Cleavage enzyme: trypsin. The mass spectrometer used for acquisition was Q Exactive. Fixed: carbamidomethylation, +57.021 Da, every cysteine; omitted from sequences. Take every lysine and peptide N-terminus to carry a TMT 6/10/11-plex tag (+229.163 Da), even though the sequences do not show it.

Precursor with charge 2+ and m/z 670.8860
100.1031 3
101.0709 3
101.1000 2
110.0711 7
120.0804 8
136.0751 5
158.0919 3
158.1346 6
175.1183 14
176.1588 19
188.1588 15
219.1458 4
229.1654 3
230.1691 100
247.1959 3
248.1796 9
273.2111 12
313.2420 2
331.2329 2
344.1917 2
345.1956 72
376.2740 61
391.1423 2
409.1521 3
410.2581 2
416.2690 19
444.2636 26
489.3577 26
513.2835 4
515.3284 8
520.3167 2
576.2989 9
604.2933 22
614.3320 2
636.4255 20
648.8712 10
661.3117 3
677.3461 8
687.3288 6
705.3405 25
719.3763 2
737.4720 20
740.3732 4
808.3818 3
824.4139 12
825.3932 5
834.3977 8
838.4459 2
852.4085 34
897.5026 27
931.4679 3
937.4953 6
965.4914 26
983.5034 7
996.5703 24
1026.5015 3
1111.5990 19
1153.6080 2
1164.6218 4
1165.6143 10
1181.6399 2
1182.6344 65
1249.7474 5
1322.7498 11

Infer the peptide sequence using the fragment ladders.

The precursor at m/z 670.8860 with charge 2+ has a neutral mass of 1339.757 Da.

From the C-terminus, the y series, with water plus one proton (19.018) as its origin:
y1 376.2740: +357.2562 = K(+229.16)
y2 489.3577: +113.0837 = L/I
y3 636.4255: +147.0678 = F
y4 737.4720: +101.0465 = T
y5 897.5026: +160.0306 = C(+57.02)
y6 996.5703: +99.0677 = V
What remains between the final y ion and the whole peptide (MH+)? 344.19 = D with the terminal +229.16

b ladder as read from the N-terminus, with a proton (1.007) as the base:
b1 345.1956: +344.1883 = D with the terminal +229.16
b2 444.2636: +99.0680 = V
b3 604.2933: +160.0297 = C(+57.02)
b4 705.3405: +101.0472 = T
b5 852.4085: +147.0680 = F
b6 965.4914: +113.0829 = L/I
The gap from the last b ion to the whole peptide (MH+, less water) is 357.26, which corresponds to K(+229.16)

The peptide comes out as DVCTFLK, calculated mass 1339.758 Da. These steps cannot tell L from I.

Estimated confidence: near certain, 99%
Ions assigned: y1 (376.27), y2 (489.36), y3 (636.43), y4 (737.47), y5 (897.50), y6 (996.57), b1 (345.20), b2 (444.26), b3 (604.29), b4 (705.34), b5 (852.41), b6 (965.49), b4-H2O (687.33), b5-H2O (834.40), a2 (416.27), a3 (576.30), a4 (677.35), a5 (824.41), a6 (937.50), int(CTF-H2O) (391.14), int(CTF) (409.15), F immonium (120.08), cleaved tag (230.17)